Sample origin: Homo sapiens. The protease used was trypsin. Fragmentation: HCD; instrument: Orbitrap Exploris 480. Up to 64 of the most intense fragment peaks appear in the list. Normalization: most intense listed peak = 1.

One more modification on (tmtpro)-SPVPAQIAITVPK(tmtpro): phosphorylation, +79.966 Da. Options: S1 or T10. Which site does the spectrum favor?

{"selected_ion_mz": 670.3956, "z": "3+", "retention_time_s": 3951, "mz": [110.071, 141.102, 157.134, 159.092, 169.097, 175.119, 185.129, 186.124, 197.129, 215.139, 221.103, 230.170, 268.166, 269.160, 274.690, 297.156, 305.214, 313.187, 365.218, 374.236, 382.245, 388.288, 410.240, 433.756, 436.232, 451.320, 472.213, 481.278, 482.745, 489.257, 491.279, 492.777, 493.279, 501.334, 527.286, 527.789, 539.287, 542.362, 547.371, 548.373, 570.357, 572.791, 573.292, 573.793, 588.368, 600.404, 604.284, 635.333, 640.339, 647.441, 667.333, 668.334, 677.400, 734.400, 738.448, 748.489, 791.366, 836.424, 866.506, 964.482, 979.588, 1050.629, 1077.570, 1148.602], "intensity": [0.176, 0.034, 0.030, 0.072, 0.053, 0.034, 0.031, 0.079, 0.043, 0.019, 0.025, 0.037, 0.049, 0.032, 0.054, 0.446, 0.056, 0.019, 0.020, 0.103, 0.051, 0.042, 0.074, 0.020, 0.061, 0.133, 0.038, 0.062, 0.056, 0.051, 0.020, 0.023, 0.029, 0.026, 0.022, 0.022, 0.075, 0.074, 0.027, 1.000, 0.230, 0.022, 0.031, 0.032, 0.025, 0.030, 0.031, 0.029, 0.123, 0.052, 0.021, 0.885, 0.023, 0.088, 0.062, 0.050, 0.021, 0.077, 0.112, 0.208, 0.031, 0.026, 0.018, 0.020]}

The modification sits at S1, so the peptide is (tmtpro)-S(ph)PVPAQIAITVPK(tmtpro). On the basis of b3 at 668.334, b5 at 836.424 and b6 at 964.482, the site that fits is S1, not T10.

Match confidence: 99%
Fragment matches: 141.102 [int PA-CO], 157.134 [int IA-CO], 169.097 [int PA], 185.129 [int IA], 197.129 [int PV], 215.139 [int IT], 268.166 [int VPA], 274.690 [y2²⁺], 297.156 [int PAQ], 305.214 [tag ion], 313.187 [int AQI], 365.218 [int PVPA], 410.240 [int PAQI], 451.320 [y1], 472.213 [b1], 481.278 [int PAQIA], 493.279 [int PVPAQ], 548.373 [y2], 570.357 [b3-H3PO4], 640.339 [a3], 647.441 [y3], 668.334 [b3], 738.448 [b5-H3PO4], 748.489 [y4], 836.424 [b5], 866.506 [b6-H3PO4], 964.482 [b6], 979.588 [b7-H3PO4], 1050.629 [b8-H3PO4], 1077.570 [b7], 1148.602 [b8]